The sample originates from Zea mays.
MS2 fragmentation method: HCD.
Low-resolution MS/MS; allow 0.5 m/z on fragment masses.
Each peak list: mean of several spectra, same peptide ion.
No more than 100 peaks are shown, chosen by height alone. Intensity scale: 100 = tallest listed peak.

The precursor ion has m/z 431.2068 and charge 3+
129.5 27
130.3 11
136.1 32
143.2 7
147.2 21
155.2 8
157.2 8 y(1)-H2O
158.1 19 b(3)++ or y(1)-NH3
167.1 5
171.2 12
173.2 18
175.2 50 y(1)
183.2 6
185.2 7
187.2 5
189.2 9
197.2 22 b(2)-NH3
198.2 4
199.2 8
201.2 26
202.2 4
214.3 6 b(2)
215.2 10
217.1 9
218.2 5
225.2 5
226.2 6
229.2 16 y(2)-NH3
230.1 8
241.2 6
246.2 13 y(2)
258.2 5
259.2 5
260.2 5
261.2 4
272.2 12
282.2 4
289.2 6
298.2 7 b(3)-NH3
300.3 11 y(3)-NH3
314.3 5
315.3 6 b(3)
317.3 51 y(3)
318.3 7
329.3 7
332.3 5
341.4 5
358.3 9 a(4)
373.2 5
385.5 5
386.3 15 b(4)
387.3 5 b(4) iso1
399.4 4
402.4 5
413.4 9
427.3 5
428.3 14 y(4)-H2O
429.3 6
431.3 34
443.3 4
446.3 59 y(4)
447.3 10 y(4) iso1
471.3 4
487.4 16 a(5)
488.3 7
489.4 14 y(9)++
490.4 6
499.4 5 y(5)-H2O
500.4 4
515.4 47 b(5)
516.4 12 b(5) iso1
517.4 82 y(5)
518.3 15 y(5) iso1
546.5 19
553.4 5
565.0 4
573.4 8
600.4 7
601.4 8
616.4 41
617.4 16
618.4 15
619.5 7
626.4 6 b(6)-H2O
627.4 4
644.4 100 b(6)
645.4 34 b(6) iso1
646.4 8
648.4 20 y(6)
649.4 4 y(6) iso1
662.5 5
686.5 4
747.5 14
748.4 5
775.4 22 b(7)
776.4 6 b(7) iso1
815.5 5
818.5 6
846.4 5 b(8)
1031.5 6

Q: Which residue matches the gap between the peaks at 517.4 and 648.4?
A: A residue mass of 131.0, that of methionine (M), matches the observed gap of 131.0.

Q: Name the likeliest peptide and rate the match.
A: GRTAEEMAEAAR 99%

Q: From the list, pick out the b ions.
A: b2, b3, b4, b5, b6, b7 and b8.

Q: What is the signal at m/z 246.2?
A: Assignment for m/z 246.2: y(2), i.e. the last 2 residues (AR), charge 1+.

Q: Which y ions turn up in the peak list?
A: y1, y2, y3, y4, y5, y6 and y9.